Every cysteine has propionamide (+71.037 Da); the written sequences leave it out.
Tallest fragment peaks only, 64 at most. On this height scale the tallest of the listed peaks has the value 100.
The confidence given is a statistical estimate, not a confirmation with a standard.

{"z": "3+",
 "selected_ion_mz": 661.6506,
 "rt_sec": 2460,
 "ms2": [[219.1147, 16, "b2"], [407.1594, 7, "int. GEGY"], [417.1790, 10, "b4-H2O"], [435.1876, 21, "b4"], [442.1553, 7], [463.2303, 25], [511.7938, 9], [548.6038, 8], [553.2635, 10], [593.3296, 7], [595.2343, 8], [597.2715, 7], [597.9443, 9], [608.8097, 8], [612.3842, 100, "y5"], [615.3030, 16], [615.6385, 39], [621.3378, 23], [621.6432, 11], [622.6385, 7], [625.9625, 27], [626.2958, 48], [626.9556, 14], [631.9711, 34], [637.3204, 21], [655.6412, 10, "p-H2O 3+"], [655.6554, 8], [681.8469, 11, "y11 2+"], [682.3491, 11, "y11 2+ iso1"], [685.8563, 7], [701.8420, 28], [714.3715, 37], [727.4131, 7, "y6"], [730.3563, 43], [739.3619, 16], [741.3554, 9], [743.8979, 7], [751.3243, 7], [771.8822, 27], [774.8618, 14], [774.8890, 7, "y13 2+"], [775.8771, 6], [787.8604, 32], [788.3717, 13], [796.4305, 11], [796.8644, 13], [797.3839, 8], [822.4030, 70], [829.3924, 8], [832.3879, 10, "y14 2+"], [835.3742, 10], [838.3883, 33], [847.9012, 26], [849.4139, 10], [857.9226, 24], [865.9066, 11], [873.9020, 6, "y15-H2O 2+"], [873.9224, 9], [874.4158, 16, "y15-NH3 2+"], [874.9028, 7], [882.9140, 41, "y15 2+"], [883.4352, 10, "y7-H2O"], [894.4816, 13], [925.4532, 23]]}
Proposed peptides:
1. FATDGEGYKP(+15.99)CDPQVIR (confidence 40%)

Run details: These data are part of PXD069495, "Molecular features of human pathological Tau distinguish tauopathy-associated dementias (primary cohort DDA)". Source species: Homo sapiens. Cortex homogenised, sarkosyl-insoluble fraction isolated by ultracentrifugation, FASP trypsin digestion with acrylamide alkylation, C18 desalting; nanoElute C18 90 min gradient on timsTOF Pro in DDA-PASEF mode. Sample conditions: material: cerebral cortex; clinical group: chronic traumatic encephalopathy; extract: sarkosyl-insoluble fraction. Digestion was done with trypsin. Instrument of acquisition: timsTOF Pro.